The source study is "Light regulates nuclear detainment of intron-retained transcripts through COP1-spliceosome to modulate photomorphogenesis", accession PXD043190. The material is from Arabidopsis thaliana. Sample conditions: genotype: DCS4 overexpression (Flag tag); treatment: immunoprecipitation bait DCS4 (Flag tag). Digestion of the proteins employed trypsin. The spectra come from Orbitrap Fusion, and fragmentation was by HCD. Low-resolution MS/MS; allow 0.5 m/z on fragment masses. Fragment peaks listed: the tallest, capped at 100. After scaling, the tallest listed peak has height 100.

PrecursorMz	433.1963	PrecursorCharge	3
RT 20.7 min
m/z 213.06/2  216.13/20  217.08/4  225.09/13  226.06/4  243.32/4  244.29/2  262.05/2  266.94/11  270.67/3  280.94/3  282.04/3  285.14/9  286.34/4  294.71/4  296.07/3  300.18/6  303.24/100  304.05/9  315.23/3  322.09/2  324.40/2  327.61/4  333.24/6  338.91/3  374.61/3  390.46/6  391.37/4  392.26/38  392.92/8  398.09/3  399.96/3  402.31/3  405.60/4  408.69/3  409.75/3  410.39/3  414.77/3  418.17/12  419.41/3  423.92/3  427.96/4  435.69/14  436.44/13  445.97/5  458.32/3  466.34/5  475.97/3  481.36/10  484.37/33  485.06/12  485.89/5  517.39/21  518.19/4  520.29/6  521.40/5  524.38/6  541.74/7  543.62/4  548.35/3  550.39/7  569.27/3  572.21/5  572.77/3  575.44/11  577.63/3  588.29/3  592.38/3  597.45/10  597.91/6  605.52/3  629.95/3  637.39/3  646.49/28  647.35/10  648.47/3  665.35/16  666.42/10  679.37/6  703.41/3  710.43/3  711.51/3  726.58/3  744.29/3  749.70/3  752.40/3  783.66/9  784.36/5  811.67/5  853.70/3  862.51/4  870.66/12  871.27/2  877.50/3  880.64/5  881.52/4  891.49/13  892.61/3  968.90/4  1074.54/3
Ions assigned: 303.24 -> y2 +QR; 418.17 -> y3 +D; 517.39 -> y4 +V; 646.49 -> y5 +E; 783.66 -> y6 +H; 392.26 -> y6^2; 870.66 -> y7 +S; 435.69 -> y7^2; 484.37 -> y8^2 +P; 216.13 -> b2 +SQ; 285.14 -> y2-H2O or y7-H2O^3; 647.35 -> y5 13C
Putative peptide: SQDPSHEVDQR (confident)
Error: -1.8 ppm; Intensity explained: 42%; Bonds covered: 8 of 10; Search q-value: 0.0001; Precursor neutral mass: 1296.567 Da